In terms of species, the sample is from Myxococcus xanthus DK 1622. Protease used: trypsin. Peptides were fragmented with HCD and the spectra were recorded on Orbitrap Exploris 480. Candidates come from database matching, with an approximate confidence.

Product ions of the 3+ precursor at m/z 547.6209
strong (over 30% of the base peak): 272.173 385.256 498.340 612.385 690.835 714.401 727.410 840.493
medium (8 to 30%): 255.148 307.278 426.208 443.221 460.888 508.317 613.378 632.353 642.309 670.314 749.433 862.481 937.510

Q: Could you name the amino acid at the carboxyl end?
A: Arginine, i.e. R.

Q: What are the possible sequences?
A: GANDIQAMIDNILPR (confidence 99%)

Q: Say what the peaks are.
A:
- 272.173: y2
- 385.256: y3
- 498.340: y4
- 612.385: y5
- 727.410: y6
- 840.493: y7
- 670.314: b7
- 255.148: y2-NH3